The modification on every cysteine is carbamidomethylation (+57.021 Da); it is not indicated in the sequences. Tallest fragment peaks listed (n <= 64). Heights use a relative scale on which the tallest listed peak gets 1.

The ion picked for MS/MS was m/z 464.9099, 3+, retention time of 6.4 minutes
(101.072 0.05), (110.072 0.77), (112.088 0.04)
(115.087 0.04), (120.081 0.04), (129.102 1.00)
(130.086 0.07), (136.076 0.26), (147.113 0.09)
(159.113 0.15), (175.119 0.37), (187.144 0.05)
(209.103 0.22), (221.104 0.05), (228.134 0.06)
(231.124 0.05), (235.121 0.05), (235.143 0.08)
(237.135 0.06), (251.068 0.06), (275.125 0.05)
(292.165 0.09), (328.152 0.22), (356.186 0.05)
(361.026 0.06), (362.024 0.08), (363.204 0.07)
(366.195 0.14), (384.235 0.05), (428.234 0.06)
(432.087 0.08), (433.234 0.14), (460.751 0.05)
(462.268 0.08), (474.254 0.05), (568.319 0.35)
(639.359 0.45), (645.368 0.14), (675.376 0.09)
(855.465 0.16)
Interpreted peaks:
175.119,y1+
462.268,y4+
675.376,y6+
474.254,b4+
855.465,y8-CH4SO+
110.072,imm. H
112.088,imm. R-NH3
Hits:
* KHAHPM(ox)NVSSLR [high, 90%]
Mods: oxidation on M6 | Formula: C58H97N21O17S | Matched intensity: 26% | Bond coverage: 4 of 11 | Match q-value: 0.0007 | Protein match: Uncharacterized protein (MXAN_4413, Q1D439) | Organism: Myxococcus xanthus | Order taken from the database: K1-H4, P5-M6, N7-V8, S9-L11

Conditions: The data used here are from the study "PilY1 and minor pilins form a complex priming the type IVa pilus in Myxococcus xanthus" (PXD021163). Sample origin: Myxococcus xanthus DK 1622. Sample details: strain: DK1622 derivative. Digestion protease: trypsin. Mass spectrometer used: Q Exactive.